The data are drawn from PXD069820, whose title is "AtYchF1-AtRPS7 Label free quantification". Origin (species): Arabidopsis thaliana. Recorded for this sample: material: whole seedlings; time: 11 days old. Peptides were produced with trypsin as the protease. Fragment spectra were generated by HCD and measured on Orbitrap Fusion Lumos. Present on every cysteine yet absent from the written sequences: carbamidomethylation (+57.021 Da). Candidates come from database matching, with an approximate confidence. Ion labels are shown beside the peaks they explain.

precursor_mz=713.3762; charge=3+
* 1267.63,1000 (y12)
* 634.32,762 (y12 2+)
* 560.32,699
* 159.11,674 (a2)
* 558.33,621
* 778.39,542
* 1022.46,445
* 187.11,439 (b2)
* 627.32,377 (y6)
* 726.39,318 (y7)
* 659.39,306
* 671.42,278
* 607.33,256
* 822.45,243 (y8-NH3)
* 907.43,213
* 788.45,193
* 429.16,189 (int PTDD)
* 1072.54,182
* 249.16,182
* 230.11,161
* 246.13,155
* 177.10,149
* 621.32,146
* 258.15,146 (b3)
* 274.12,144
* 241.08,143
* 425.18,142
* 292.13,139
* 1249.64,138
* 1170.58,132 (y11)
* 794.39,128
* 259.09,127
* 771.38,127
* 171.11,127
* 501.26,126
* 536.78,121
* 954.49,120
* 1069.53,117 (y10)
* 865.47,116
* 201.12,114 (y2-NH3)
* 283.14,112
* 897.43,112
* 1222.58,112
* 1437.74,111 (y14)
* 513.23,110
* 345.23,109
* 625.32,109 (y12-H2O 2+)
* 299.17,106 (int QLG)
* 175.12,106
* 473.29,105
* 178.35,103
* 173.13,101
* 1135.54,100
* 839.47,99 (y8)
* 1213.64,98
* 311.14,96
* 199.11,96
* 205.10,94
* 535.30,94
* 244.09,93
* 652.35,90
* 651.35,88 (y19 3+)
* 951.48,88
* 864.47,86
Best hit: SVATTQLGIPTDDLVGNHTAK [high]
Mods: none; Calculated monoisotopic mass: 2137.1015 Da; Precursor mass error: +2.5 ppm; Explained intensity: 38%; Protein: NADH dehydrogenase [ubiquinone] iron-sulfur protein 6, mitochondrial (At3g03070, Q9M9M6); Location: 23-43; Measured neutral mass: 2137.107 Da; Residues whose order the peaks leave open: S1-V2, T4-L7, G8-I9, G16-K21